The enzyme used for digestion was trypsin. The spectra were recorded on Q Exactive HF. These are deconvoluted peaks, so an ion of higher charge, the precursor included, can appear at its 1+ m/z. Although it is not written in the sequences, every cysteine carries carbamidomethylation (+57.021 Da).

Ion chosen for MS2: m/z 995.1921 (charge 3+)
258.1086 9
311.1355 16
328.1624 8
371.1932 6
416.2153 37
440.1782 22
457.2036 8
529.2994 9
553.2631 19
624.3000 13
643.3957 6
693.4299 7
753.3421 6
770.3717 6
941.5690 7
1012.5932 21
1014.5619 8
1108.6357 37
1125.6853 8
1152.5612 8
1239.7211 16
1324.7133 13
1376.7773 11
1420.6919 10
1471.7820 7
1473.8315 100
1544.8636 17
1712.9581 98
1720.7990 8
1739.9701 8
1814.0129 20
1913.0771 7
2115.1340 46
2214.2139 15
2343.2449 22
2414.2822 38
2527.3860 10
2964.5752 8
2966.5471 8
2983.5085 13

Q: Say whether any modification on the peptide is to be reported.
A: No modification to report.

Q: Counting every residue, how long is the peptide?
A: Its length is 30 residues.

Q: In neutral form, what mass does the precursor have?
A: First m/z − 1.00728, then × 3: 2982.554 Da.

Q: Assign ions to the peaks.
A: 1473.83 -> y15+; 1712.96 -> y18+; 2115.13 -> y22+; 2414.28 -> y25+; 440.18 -> b4-NH3+; 2343.24 -> y24+; 1012.59 -> y11+; 1814.01 -> y19+; 553.26 -> b5-NH3+; 1544.86 -> y16+; 1239.72 -> y13+; 311.14 -> b3-NH3+; 2214.21 -> y23+; 624.30 -> b6-NH3+; 1376.78 -> y14+; 2527.39 -> y26+; 258.11 -> int. QE; 457.20 -> b4+; 1125.69 -> y12+; 1152.56 -> b11-H2O+; 328.16 -> b3+; 1014.56 -> y21++; 1913.08 -> y20+; 643.40 -> y7+; 753.34 -> b7-NH3+; 770.37 -> b7+; 371.19 -> int. QEL

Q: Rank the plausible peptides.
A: QAQELAEVSDVTPAAPHNIANALAAAALAR [99%]

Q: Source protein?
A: UDP-N-acetylmuramoylalanine--D-glutamate ligase (murD, A0ABY3Z8A0), residues 279 to 308.